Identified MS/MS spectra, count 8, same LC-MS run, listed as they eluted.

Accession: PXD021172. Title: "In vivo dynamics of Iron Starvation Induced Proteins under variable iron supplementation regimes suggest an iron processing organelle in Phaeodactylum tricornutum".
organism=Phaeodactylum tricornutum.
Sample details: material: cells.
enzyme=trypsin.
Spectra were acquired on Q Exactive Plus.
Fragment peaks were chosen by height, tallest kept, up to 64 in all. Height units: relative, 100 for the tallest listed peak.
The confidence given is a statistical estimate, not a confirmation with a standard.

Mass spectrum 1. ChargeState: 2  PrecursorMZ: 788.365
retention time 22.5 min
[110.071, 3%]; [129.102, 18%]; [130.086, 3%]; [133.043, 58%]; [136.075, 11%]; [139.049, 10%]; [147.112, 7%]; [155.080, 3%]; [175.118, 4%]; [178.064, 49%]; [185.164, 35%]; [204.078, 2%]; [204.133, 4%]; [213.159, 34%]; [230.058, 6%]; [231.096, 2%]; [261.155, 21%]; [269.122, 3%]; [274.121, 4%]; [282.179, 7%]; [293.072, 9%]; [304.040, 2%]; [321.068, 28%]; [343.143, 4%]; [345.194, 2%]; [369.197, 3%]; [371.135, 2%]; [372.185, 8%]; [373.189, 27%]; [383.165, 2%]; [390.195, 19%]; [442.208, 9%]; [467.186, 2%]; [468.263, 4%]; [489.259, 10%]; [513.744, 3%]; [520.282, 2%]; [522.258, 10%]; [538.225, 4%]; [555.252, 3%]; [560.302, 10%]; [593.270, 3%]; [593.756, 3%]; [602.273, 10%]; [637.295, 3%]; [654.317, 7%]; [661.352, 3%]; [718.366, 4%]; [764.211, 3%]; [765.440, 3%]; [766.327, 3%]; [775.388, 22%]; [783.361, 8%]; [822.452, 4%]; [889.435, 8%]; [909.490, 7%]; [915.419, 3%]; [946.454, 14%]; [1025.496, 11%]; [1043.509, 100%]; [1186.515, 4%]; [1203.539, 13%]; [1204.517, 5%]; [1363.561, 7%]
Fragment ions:
- y1, 147.112
- y2, 204.133
- y3, 261.155
- y4, 390.195
- y5, 489.259
- y6, 560.302
- y7, 661.352
- y8, 718.366
- y9, 775.388
- y10, 889.435
- y11, 946.454
- y12, 1043.509
- y12(2+), 522.258
- y13, 1203.539
- y13(2+), 602.273
- y14, 1363.561
- b2, 213.159
- b3, 373.189
- b12, 1186.515
- y1-H2O, 129.102
- y1-NH3, 130.086
- y4-H2O, 372.185
- y12-H2O, 1025.496
- y12-NH3(2+), 513.744
- y13-H2O(2+), 593.270
- y13-NH3(2+), 593.756
- a2, 185.164
- a3, 345.194
- internal-PG, 155.080
- internal-PGN, 269.122
- internal-LC[+57.0215], 274.121
- internal-C[+57.0215]C[+57.0215]-CO, 293.072
- internal-C[+57.0215]C[+57.0215], 321.068
- internal-PGNGG, 383.165
- immonium C(cam), 133.043
Proposed sequence: VLC[+57.0215]C[+57.0215]PGNGGTAVEGGK [0.99]
Monoisotopic mass: 1574.7181 Da

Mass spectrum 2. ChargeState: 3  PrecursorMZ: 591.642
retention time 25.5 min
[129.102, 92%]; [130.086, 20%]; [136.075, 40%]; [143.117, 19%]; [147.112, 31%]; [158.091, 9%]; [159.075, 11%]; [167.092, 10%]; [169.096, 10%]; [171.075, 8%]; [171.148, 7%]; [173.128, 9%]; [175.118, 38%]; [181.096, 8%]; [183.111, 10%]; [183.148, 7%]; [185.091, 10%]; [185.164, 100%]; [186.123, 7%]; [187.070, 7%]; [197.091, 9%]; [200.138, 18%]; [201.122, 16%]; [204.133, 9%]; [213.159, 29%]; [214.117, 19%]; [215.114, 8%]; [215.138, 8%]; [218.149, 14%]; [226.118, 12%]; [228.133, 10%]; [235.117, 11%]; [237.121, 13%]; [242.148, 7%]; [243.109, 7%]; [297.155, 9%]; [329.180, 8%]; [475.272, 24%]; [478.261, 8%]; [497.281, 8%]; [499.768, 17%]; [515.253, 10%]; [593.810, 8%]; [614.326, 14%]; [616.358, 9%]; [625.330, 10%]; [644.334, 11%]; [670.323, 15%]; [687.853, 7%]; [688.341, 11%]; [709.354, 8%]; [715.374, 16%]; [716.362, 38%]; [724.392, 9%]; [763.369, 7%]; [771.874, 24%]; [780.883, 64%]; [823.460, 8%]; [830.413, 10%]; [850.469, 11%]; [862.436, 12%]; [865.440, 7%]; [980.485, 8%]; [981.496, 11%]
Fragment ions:
- y1, 175.118
- y4, 475.272
- y9(2+), 499.768
- y11(2+), 593.810
- y12(2+), 644.334
- y13(2+), 687.853
- y14(2+), 716.362
- y15(2+), 780.883
- y16(2+), 830.413
- b2, 213.159
- b7, 688.341
- y1-NH3, 158.091
- y6-NH3, 670.323
- y9-NH3, 981.496
- y15-H2O(2+), 771.874
- a2, 185.164
Proposed sequence: LVEGSTTSPTLPDGSRR [0.99]
Monoisotopic mass: 1771.9064 Da

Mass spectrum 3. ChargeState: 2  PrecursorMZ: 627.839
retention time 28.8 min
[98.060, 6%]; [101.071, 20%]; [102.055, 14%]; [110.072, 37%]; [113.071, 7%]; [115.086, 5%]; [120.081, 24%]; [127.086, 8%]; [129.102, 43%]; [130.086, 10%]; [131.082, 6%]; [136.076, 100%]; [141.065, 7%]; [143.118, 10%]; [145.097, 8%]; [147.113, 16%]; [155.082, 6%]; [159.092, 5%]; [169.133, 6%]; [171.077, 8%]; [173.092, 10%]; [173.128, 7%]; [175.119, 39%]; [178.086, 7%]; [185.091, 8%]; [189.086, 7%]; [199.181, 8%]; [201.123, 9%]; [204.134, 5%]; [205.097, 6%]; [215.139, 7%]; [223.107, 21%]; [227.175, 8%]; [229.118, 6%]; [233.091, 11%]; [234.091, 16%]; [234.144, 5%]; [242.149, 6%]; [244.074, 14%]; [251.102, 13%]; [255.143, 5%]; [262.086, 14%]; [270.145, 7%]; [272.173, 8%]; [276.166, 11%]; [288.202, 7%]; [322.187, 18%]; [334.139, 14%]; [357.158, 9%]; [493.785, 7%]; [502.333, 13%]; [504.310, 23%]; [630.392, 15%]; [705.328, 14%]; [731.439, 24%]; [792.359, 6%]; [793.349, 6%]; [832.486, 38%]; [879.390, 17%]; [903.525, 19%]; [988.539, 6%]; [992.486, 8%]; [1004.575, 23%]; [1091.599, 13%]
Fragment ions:
- y1, 175.119
- y2, 288.202
- y4, 502.333
- y5, 630.392
- y6, 731.439
- y7, 832.486
- y8, 903.525
- y9, 1004.575
- y10, 1091.599
- b2, 251.102
- y9-H2O(2+), 493.785
- b2-H2O, 233.091
- b3-H2O, 334.139
- a2, 223.107
- internal-TA-CO, 145.097
- internal-TA-H2O, 155.082
- internal-ST-H2O, 171.077
- internal-TA, 173.092
- internal-ST, 189.086
- internal-II-CO, 199.181
- internal-TI, 215.139
- internal-II, 227.175
- immonium Q, 101.071
- immonium Y, 136.076
Proposed sequence: YSTATTQTIIR [0.99]
Monoisotopic mass: 1253.6616 Da

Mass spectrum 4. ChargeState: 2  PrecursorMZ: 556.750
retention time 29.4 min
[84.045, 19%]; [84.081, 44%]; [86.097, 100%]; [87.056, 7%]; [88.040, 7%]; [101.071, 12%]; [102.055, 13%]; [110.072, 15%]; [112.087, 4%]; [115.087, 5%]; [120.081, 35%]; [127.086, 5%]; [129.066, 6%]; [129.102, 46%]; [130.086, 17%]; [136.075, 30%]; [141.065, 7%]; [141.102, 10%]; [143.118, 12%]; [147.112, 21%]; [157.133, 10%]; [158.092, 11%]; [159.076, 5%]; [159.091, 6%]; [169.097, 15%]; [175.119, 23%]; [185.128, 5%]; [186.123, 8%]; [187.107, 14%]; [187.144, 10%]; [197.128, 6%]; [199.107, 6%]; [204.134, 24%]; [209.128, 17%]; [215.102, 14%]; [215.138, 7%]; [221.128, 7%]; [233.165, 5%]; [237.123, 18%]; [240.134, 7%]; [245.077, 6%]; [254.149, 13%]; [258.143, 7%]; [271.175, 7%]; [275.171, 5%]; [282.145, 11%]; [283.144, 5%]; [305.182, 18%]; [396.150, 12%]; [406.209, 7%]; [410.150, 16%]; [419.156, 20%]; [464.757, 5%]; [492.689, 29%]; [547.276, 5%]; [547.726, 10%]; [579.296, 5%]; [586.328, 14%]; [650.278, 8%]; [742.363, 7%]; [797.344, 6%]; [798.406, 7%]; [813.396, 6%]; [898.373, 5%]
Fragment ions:
- y1, 147.112
- y2, 275.171
- y3, 406.209
- y5, 650.278
- y6, 797.344
- b2, 215.102
- y1-H2O, 129.102
- y1-NH3, 130.086
- y2-NH3, 258.143
- a2, 187.107
- immonium E-H2O, 84.045
- immonium K-NH3, 84.081
- immonium D, 88.040
- immonium Q, 101.071
- immonium E, 102.055
- immonium F, 120.081
Proposed sequence: VDTFDEMQK [0.99]
Monoisotopic mass: 1111.4856 Da

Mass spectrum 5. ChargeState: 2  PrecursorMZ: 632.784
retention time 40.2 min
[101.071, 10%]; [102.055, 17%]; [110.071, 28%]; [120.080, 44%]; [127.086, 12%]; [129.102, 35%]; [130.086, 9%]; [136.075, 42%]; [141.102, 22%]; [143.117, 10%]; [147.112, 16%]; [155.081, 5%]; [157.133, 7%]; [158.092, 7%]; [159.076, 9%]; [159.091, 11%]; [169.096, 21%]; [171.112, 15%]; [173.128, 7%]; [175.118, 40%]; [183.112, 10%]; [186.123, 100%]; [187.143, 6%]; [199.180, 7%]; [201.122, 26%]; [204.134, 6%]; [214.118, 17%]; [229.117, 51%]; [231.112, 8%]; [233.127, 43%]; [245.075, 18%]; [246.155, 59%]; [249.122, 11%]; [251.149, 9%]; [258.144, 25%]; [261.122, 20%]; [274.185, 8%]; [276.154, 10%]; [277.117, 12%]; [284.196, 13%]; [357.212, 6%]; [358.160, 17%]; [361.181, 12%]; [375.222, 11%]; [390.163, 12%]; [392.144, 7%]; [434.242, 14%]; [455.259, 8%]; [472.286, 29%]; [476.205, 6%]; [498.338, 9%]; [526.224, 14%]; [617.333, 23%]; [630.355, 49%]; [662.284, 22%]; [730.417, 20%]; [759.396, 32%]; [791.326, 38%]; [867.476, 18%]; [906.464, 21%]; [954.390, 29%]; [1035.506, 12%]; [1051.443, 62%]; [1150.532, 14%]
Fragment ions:
- y1, 175.118
- y2, 246.155
- y3, 361.181
- y4, 476.205
- y5, 662.284
- y6, 791.326
- y7, 954.390
- y8, 1051.443
- y8(2+), 526.224
- b2, 214.118
- y1-NH3, 158.092
- a2, 186.123
- internal-PYE, 390.163
- immonium E, 102.055
- immonium Y, 136.075
- immonium W, 159.091
Proposed sequence: NVPYEWDDAR [0.99]
Monoisotopic mass: 1263.5520 Da

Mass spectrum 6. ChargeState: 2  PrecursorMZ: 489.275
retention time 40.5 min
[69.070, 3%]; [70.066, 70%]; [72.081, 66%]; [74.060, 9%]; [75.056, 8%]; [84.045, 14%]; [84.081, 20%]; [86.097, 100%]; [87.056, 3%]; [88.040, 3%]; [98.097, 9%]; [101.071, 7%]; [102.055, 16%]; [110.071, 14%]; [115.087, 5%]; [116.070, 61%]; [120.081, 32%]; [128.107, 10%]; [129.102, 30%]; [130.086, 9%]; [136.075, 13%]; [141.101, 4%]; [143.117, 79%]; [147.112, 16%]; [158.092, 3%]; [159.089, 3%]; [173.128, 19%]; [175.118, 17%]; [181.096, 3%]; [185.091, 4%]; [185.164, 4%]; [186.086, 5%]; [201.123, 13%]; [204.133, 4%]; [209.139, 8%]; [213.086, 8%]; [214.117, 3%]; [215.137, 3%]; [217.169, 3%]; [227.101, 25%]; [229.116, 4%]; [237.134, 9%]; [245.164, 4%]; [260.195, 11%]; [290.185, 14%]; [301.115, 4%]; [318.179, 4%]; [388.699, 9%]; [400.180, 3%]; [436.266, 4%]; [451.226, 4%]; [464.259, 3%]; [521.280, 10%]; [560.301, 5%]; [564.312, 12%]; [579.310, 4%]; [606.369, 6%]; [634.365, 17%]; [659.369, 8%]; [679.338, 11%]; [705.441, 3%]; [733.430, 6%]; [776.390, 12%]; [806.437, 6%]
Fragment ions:
- y1, 116.070
- b2, 237.134
- b5, 464.259
- b6, 521.280
- b7, 634.365
- b8, 733.430
- y2-H2O, 227.101
- a2, 209.139
- a5, 436.266
- a7, 606.369
- a8, 705.441
- internal-VE-CO, 201.123
- internal-VGG, 214.117
- internal-VE, 229.116
- immonium P, 70.066
- immonium V, 72.081
- immonium E-H2O, 84.045
- immonium L/I, 86.097
- immonium E, 102.055
- immonium H, 110.071
Proposed sequence: HVGGIGLVEP [0.99]
Monoisotopic mass: 976.5342 Da

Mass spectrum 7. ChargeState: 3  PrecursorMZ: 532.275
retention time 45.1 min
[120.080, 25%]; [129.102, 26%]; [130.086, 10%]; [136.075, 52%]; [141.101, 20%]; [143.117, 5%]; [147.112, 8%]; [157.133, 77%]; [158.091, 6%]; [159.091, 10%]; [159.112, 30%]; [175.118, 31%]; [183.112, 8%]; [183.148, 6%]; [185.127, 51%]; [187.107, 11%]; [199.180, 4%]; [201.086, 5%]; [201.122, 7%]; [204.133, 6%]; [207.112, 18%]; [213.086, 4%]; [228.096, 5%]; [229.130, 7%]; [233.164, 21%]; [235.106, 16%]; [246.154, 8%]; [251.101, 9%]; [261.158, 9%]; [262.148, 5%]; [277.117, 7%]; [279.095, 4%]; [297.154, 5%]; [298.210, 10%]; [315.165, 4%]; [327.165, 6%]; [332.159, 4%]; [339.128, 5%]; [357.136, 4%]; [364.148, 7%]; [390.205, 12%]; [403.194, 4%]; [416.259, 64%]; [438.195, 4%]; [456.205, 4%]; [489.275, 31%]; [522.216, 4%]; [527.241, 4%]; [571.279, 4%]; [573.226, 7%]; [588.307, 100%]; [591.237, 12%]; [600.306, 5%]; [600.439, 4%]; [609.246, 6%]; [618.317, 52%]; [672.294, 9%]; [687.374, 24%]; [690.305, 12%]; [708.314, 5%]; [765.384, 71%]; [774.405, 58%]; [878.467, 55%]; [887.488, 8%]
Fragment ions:
- y1, 175.118
- y2, 246.154
- y4, 416.259
- y6, 588.307
- y7, 687.374
- y8, 774.405
- y9, 887.488
- b2, 235.106
- b3, 364.148
- b5, 522.216
- b6, 609.246
- b7, 708.314
- y1-NH3, 158.091
- y2-NH3, 229.130
- y6-NH3, 571.279
- b6-H2O, 591.237
- b7-H2O, 690.305
- a2, 207.112
- immonium Y, 136.075
Proposed sequence: YAETGSVISVGDGIAR [0.99]
Monoisotopic mass: 1593.7999 Da

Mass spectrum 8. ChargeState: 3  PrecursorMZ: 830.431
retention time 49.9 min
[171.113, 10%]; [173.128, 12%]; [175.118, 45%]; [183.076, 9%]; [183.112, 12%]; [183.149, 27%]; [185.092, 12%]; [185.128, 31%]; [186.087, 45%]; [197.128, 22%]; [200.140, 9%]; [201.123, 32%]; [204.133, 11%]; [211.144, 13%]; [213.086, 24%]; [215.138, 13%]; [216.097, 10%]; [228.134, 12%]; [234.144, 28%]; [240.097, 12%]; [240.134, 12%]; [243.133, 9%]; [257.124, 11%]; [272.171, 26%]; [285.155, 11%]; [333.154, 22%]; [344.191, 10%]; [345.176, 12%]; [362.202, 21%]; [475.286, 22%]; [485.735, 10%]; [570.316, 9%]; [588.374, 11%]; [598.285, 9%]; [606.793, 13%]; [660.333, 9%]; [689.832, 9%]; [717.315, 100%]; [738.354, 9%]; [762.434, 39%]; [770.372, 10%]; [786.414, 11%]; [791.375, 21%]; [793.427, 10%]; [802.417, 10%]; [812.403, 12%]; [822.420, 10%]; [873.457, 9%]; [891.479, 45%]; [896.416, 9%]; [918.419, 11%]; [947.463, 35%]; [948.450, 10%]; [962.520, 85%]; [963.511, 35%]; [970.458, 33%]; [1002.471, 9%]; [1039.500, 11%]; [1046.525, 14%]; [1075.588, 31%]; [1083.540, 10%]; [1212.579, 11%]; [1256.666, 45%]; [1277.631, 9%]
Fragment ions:
- y2, 234.144
- y3, 362.202
- y4, 475.286
- y5, 588.374
- y7, 762.434
- y8, 891.479
- y9, 962.520
- y10, 1075.588
- b2, 186.087
- b3, 257.124
- b7, 770.372
- b9, 970.458
- b9(2+), 485.735
- b10, 1083.540
- b11, 1212.579
- b11(2+), 606.793
- y3-H2O, 344.191
- y3-NH3, 345.176
- y8-H2O, 873.457
- b3-NH3, 240.097
- b11-NH3(2+), 598.285
Proposed sequence: GQAEQKQEALETTLAESSLLQSK [0.99]
Monoisotopic mass: 2488.2657 Da